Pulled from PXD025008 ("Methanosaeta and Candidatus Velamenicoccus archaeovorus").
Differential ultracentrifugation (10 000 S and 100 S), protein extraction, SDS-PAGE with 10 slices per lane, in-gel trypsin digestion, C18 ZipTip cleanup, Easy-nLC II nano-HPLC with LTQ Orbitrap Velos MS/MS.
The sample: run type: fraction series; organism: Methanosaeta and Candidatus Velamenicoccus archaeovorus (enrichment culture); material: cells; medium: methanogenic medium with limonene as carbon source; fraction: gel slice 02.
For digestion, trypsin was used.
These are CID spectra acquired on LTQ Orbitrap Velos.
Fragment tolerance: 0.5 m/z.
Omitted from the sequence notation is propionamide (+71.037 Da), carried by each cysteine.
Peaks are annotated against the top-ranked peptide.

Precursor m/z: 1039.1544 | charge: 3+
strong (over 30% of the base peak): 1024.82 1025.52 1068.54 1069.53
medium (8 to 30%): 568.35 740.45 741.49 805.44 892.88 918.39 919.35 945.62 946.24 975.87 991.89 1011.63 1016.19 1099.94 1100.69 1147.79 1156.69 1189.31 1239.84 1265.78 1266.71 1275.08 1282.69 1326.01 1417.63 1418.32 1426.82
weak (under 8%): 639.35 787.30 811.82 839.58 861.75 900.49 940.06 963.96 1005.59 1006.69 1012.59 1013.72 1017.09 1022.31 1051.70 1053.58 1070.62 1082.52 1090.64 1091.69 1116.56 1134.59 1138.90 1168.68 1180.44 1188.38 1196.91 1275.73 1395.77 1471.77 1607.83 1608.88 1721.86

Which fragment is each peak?
568.35 = y4; 639.35 = y5; 740.45 = y6; 839.58 = y7; 1011.63 = y9; 1068.54 = y10; 1395.77 = y13; 811.82 = y15^2; 991.89 = y18^2; 1099.94 = y20^2; 805.44 = b7; 1005.59 = b9; 1134.59 = b10; 1607.83 = b14; 1024.82 = b18^2; 1275.08 = b24^2; 1090.64 = y20-H2O^2; 900.49 = b8-H2O; 1116.56 = b10-H2O; 918.39 = b8 or b16^2; 1265.78 = b11 or b24-H2O^2; 741.49 = y6+i; 1012.59 = y9+i; 1069.53 = y10+i; 1608.88 = b14+i

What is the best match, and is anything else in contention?
1) TYPESQVLSEMDNLLNNVGGDVTATYER (99%)

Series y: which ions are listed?
y4, y5, y6, y7, y9, y10, y13, y15, y18 and y20.